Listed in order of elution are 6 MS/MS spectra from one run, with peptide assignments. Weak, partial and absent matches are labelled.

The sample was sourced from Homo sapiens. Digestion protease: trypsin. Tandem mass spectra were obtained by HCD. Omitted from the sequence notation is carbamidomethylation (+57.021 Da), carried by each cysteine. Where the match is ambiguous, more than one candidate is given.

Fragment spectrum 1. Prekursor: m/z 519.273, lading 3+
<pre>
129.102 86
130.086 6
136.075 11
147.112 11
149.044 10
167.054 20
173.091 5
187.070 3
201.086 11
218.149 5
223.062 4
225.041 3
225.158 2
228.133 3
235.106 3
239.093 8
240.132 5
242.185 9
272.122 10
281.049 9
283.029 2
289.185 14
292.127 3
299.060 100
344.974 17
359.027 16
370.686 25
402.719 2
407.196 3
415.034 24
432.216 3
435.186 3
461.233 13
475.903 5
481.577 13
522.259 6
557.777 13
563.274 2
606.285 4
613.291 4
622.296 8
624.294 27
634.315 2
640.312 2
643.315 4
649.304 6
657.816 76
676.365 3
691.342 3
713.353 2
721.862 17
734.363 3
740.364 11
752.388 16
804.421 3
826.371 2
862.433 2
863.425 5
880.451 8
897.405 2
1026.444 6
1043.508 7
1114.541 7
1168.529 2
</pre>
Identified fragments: y1 +K = 147.112, y2 +A = 218.149, y3 +A = 289.185, y5 +GD = 461.233, y6 +Y = 624.294, y7 +K = 752.388, y8 +Q = 880.451, y9 +Y = 1043.508, y9^2 = 522.259, y10 +A = 1114.541, y10^2 = 557.777, y11^2 +E = 622.296, y12^2 +A = 657.816, y13^2 +K = 721.862, y13^3 = 481.577, b2 +LK = 242.185, b6 = 676.365, b7 +Q = 804.421, b11^2 = 634.315, y1-H2O = 129.102, y1-NH3 = 130.086, y6-H2O = 606.285, y8-H2O = 862.433, y8-NH3 = 863.425, y8-NH3^2 = 432.216, y11-H2O^2 = 613.291, y12-NH3^2 = 649.304, y13-NH3^2 = 713.353, b2-NH3 = 225.158, AE-CO internal = 173.091, DA internal = 187.070, AE internal = 201.086, AY internal = 235.106, AEA internal = 272.122, YQ internal = 292.127, AEAY internal = 435.186, Imm-Y = 136.075
Potential peptides:
  LKAEAYQKYGDAAK (confidence 99%)
Mods: none
Elemental formula: C70H110N18O22
Taxon: Homo sapiens

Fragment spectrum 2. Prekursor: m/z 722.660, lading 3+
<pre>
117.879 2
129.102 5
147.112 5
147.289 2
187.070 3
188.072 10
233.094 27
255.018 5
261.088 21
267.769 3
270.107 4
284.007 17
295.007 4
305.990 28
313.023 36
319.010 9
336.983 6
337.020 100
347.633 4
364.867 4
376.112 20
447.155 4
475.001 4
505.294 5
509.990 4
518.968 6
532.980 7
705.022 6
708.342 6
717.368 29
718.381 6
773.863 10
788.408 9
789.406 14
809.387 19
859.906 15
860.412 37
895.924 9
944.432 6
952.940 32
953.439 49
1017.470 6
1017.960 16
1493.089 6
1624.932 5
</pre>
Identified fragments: y1 +K = 147.112, y5 = 505.294, y7 +PD = 717.368, y8 +A = 788.408, y15^2 = 773.863, y16^2 +A = 809.387, y17^2 +T = 859.906, y19^2 +DA = 952.940, y20^2 +E = 1017.470, b2 +ME = 261.088, b3 +D = 376.112, b4 +A = 447.155, y1-H2O = 129.102, y19-NH3^2 = 944.432, a2 = 233.094, PDG internal = 270.107, y8 13C = 789.406, y17^2 13C = 860.412, y19^2 13C = 953.439
Potential peptides:
  MEDATANGQEDSKAPDGSTLK at M+1 (confidence 90%)
Mods: none
Elemental formula: C86H141N25O38S
Taxon: Homo sapiens

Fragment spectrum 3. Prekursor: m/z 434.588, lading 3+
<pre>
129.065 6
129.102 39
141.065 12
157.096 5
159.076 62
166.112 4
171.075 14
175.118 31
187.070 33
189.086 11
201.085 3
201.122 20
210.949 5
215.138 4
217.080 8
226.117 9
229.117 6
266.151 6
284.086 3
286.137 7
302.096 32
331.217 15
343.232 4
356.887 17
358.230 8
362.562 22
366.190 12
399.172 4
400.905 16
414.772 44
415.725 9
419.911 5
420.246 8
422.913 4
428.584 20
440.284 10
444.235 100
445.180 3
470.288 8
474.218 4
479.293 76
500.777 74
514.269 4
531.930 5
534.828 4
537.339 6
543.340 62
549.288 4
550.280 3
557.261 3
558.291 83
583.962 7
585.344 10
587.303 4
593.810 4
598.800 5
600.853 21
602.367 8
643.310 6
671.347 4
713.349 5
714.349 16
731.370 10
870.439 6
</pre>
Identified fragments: y1 +R = 175.118, y2 +R = 331.217, y2^2 = 166.112, y5 +ATV = 602.367, y6^2 +I = 358.230, y7^2 +L = 414.772, y8^2 +E = 479.293, y9^2 +K = 543.340, y9^3 = 362.562, y10^2 +D = 600.853, y10^3 = 400.905, b2 +TD = 217.080, b4 +KE = 474.218, b5 +L = 587.303, y5-NH3 = 585.344, y8-H2O^2 = 470.288, y9-NH3^2 = 534.828, a2 = 189.086, p-H2O^3 = 428.584
Potential peptides:
  TDKELIATVRR (confidence 99%)
Mods: none
Elemental formula: C55H100N18O18
Taxon: Homo sapiens

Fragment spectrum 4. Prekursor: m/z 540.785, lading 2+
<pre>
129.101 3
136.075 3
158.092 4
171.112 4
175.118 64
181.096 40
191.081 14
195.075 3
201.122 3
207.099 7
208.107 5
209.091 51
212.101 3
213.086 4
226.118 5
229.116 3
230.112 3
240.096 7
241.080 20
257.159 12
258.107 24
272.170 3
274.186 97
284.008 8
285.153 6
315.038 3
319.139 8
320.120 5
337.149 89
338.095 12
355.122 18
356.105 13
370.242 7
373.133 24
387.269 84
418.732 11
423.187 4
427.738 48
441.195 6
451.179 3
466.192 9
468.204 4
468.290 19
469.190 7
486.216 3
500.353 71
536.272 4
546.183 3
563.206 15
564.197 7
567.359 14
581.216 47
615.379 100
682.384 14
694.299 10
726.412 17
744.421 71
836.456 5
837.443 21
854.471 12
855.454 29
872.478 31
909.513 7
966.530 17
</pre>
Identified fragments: y1 +R = 175.118, y2 +V = 274.186, y3 +I = 387.269, y4 +L = 500.353, y5 +D = 615.379, y6 +E = 744.421, y7 +Q = 872.478, b2 +(pyro)-QP = 209.091, b3 +Q = 337.149, b4 +E = 466.192, b5 +D = 581.216, b6 +L = 694.299, y1-NH3 = 158.092, y2-NH3 = 257.159, y3-NH3 = 370.242, y6-H2O = 726.412, y7-H2O = 854.471, y7-NH3 = 855.454, y7-H2O^2 = 427.738, b2-H2O = 191.081, b3-H2O = 319.139, b3-NH3 = 320.120, b5-H2O = 563.206, a2 = 181.096, DL-CO internal = 201.122, PQ internal = 226.118, DL internal = 229.116, QE-CO internal = 230.112, QE-H2O internal = 240.096, QE internal = 258.107, QED-H2O internal = 355.122, QED internal = 373.133, QEDL internal = 486.216
Potential peptides:
  (pyro)-QPQEDLIVR (confidence 99%)
Mods: cyclisation to pyroglutamate on the N-terminus
Elemental formula: C47H77N13O16
Taxon: Homo sapiens

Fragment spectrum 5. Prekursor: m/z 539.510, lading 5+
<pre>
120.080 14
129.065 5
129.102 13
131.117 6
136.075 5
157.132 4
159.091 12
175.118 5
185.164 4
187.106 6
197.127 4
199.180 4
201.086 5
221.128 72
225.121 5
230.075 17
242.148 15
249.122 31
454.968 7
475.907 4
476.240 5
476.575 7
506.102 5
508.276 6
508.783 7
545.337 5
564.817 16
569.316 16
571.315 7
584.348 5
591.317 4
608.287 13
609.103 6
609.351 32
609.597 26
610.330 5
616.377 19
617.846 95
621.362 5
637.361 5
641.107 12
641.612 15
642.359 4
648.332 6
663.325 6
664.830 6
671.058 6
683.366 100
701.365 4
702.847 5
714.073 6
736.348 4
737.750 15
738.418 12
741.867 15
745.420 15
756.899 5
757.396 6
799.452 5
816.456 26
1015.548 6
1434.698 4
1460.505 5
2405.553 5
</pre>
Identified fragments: y1 +R = 175.118, y4 +EKI = 545.337, y5 +A = 616.377, y6 +E = 745.420, y7 +A = 816.456, y9 +AQ = 1015.548, y9^2 = 508.276, y10^2 +L = 564.817, y11^2 +L = 621.362, b2 +IQ = 242.148, b6 = 683.366, b2-NH3 = 225.121
Potential peptides:
  IQQIAEGEKVKQVLLAQAEAEKIR at M+1 (confidence 75%)
  IQQIAEGEKVKQ(deam)VLLAQAEAEKIR (confidence 10%)
Taxon: Homo sapiens

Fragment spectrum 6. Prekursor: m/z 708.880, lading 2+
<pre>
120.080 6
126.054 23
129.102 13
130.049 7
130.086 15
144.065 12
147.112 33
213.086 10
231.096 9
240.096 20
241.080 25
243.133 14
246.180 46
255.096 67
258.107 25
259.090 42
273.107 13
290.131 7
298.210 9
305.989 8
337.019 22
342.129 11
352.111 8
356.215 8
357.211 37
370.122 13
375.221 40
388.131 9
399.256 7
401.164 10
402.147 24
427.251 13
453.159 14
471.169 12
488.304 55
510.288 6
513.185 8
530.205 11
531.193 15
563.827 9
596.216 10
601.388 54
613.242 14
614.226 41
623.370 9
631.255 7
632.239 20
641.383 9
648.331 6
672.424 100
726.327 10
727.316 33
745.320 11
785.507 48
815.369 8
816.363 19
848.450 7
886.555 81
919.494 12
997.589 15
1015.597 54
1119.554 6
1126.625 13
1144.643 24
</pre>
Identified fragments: y1 +K = 147.112, y2 +V = 246.180, y3 +E = 375.221, y4 +L = 488.304, y5 +L = 601.388, y6 +A = 672.424, y7 +L = 785.507, y8 +T = 886.555, y9 +E = 1015.597, b7 = 816.363, y1-H2O = 129.102, y1-NH3 = 130.086, y3-H2O = 357.211, y9-H2O = 997.589, y10-NH3 = 1126.625, b6-H2O = 727.316, ET-H2O internal = 213.086, ET internal = 231.096, EQ-H2O internal = 240.096, LE internal = 243.133, EQ internal = 258.107, LAL internal = 298.210, LLE internal = 356.215, TLAL internal = 399.256, ALLE internal = 427.251
Potential peptides:
  (carb)-TEQETLALLEVK (confidence 99%)
Mods: carbamylation on the N-terminus
Elemental formula: C61H105N15O23
Taxon: Homo sapiens